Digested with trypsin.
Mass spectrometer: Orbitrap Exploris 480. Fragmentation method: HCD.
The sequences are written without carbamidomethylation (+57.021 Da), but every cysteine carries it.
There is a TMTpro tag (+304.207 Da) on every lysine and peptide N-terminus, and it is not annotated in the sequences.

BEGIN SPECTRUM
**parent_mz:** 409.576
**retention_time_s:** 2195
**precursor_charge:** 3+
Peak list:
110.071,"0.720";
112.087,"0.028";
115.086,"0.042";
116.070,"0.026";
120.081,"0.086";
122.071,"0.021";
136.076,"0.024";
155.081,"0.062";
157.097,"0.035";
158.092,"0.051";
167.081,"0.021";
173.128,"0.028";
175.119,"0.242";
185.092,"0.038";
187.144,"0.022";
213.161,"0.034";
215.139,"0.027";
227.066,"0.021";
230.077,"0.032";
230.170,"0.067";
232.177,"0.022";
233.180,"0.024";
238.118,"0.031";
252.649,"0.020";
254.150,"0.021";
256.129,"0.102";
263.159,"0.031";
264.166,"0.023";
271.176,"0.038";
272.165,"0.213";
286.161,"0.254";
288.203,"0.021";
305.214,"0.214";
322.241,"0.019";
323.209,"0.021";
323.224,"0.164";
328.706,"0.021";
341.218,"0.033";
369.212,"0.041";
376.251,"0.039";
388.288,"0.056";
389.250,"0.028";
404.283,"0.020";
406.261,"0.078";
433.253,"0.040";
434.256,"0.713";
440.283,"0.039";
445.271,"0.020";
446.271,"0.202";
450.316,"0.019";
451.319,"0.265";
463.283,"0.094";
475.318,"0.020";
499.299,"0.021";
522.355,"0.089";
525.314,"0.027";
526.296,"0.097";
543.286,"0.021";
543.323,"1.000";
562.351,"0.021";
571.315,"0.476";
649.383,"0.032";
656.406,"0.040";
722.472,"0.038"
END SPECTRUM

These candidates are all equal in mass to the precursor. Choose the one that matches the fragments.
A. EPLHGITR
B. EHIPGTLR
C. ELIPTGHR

Result: B, EHIPGTLR. Per candidate, the matched b and y ions number 4 for A, 11 for B and 2 for C.

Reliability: high
Assigned peaks:
mz,ion
175.12,y1 +R
288.20,y2 +L
389.25,y3 +T
446.27,y4 +G
543.32,y5 +P
272.17,y5++
656.41,y6 +I
328.71,y6++
434.26,b1 +E
571.32,b2 +H
286.16,b2++
158.09,y1-NH3
271.18,y2-NH3
525.31,y5-H2O
526.30,y5-NH3
263.16,y5-H2O++
406.26,a1
155.08,internal PG
187.14,internal TL-CO
215.14,internal TL
238.12,internal PGT-H2O
256.13,internal PGT
369.21,internal IPGT
110.07,Imm-H
112.09,Imm-R-NH3
305.21,intact tag